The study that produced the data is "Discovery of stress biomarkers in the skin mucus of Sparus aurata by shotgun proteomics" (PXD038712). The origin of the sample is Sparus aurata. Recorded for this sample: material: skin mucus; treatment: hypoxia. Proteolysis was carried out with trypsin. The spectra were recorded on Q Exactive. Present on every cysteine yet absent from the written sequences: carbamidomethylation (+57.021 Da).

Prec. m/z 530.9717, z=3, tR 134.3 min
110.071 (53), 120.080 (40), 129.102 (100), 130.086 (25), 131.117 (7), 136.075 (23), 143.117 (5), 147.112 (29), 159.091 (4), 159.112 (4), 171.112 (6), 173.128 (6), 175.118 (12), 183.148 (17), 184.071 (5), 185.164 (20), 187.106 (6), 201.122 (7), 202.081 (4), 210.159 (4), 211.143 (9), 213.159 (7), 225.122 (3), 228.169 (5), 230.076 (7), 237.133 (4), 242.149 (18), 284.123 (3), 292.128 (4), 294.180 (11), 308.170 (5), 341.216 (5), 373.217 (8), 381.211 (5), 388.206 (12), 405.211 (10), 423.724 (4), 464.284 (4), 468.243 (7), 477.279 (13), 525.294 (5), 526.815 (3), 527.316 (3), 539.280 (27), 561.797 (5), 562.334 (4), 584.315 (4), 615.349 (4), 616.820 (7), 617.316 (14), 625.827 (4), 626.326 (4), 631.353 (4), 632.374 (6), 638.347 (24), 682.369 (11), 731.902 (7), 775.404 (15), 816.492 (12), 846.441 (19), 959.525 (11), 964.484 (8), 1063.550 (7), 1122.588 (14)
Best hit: KVIQYLAHVASSFK
Est. probability: 99%
Lower-ranked matches: none close
Formula: C75H119N19O19 | Intensity explained: 84% | Bond coverage: 13 of 13 | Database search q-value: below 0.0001 | Protein: Myosin-9 (MYH9, A0A671YDP7) | Protein positions: 189-202 | Taxon: Sparus aurata | Measured neutral mass: 1589.893 Da | Order not fixed by the main ion series: none
Marked peaks:
  147.112 y1
  294.180 y2
  381.211 y3
  468.243 y4
  539.280 y5
  638.347 y6
  775.404 y7
  388.206 y7(2+)
  846.441 y8
  423.724 y8(2+)
  959.525 y9
  1122.588 y10
  561.797 y10(2+)
  625.827 y11(2+)
  682.369 y12(2+)
  731.902 y13(2+)
  228.169 b2
  632.374 b5
  816.492 b7
  477.279 b8(2+)
  526.815 b9(2+)
  562.334 b10(2+)
  129.102 y1-H2O
  130.086 y1-NH3
  616.820 y11-H2O(2+)
  617.316 y11-NH3(2+)
  210.159 b2-H2O
  211.143 b2-NH3
  615.349 b5-NH3
  525.294 precursor-NH3(3+)
  143.117 VA-CO internal
  171.112 VA internal
  185.164 VI-CO internal
  213.159 VI internal
  237.133 HV internal
  242.149 IQ internal
  292.128 QY internal
  308.170 AHV internal
  341.216 VIQ internal
  405.211 IQY internal
  110.071 imm. H
  120.080 imm. F
  136.075 imm. Y
  527.316 b9(2+)+i
  626.326 y11(2+)+i